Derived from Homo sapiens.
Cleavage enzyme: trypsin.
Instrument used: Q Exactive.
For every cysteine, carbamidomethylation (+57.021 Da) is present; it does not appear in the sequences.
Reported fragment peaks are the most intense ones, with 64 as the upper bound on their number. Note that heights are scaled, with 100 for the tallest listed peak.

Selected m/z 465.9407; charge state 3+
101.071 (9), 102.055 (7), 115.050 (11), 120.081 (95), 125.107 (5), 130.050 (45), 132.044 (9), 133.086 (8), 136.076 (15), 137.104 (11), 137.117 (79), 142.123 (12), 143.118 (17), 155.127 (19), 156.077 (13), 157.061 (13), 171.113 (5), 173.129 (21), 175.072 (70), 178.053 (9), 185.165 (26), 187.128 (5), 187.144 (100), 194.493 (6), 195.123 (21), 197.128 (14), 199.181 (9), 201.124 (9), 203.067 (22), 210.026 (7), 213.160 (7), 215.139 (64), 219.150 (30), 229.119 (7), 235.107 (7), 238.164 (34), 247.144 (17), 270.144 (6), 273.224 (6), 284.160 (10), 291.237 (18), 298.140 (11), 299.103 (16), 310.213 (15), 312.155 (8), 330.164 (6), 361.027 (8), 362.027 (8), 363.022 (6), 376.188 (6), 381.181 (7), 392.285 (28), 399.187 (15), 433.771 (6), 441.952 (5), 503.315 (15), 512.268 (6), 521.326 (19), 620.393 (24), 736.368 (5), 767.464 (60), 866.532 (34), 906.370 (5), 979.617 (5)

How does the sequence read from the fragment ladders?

With m/z 465.9407 and charge 3+, the precursor has a neutral mass of 1394.800 Da.

The y series goes from the C-terminus, and its starting value is water plus a proton (19.018):
y1 155.127: +136.109 = K(+8.01)
y2 291.237: +136.110 = K(+8.01)
y3 392.285: +101.048 = T
y4 521.326: +129.041 = E
y5 620.393: +99.067 = V
y6 767.464: +147.071 = F
y7 866.532: +99.068 = V
y8 979.617: +113.085 = L/I
From the final y ion to the full peptide (MH+): 416.19 = a gap, left open

What the steps support is <gap 416.19>LVFVETK[Label:13C(6)15N(2)]K[Label:13C(6)15N(2)]; they leave the rest open. L is written for L/I.

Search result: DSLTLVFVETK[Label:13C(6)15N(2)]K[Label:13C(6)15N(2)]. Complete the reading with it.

DSLT accounts for the 416.19 gap (calc. 416.191).
Its calculated mass is 1394.799 Da, and the precursor gives 1394.800.

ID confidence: 99%
What each peak is: 102.055 Imm-E, 120.081 Imm-F, 137.117 y1-H2O, 155.127 y1, 175.072 a2, 203.067 b2, 273.224 y2-H2O, 291.237 y2, 298.140 b3-H2O, 312.155 int(VET-H2O), 330.164 int(VET), 376.188 int(FVE), 392.285 y3, 399.187 b4-H2O, 433.771 y7++, 503.315 y4-H2O, 512.268 b5-H2O, 521.326 y4, 620.393 y5, 767.464 y6, 866.532 y7, 979.617 y8